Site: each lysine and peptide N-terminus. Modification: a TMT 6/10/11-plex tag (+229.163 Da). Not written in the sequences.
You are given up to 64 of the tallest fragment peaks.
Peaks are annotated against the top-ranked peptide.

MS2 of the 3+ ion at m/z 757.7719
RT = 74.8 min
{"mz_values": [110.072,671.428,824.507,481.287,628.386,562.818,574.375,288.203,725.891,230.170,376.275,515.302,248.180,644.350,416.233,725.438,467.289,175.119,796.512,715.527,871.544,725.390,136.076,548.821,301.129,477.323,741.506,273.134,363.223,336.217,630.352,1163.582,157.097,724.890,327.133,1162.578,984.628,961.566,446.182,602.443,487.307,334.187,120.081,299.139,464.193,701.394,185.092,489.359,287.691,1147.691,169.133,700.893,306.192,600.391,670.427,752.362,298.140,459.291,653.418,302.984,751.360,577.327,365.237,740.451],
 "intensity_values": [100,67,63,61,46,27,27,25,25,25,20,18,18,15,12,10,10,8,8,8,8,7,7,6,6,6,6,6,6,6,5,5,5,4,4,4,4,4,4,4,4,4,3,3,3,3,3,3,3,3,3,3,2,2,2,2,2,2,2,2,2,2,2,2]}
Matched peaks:
376.28: y(1)
477.32: y(2)
574.38: y(3)
287.69: y(3)^2
671.43: y(4)
336.22: y(4)^2
871.54: y(6)
984.63: y(7)
1147.69: y(8)
416.23: b(2)
515.30: b(3)
628.39: b(4)
725.44: b(5)
824.51: b(6)
961.57: b(7)
481.29: b(7)^2
562.82: b(8)^2
644.35: b(9)^2
700.89: b(10)^2
653.42: y(4)-H2O
740.45: y(5)-H2O
487.31: a(3)
600.39: a(4)
796.51: a(6)
157.10: internal SP-CO
185.09: internal SP
273.13: internal HY-CO
299.14: internal YY-CO
301.13: internal HY
327.13: internal YY
334.19: internal PVH
464.19: internal HYY
110.07: imm H
136.08: imm Y
230.17: whole tag
701.39: b(10)^2 M+1
Peptide: ADVIPVHYYLISPPTK (confidence 0.99)
Modified residues: only the fixed ones; Molecular formula: C103[13C]8H173N21[15N]2O27; Calculated monoisotopic mass: 2270.3080 Da; Precursor error: -6.2 ppm; Explained intensity: 77%; Bonds covered: 13 of 15; Source protein: Tripeptidyl-peptidase 2 (TPP2, A0A3Q2KK21); Position in protein: 952-967; Species: Equus caballus; Precursor neutral mass: 2270.294 Da; Stretches of unproven order: A1-D2, I11-S12

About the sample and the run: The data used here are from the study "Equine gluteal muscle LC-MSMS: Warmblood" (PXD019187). In terms of species, the sample is from Equus caballus. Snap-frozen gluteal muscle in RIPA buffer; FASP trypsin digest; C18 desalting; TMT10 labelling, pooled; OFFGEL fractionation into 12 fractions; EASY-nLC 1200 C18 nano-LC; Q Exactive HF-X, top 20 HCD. Conditions of this sample: strain: Warmblood; material: gluteus medius muscle; mixed groups: myofibrillar myopathy and control horses in one TMT10 set; extract: RIPA buffer protein extract, tryptic peptides. Digestion: trypsin.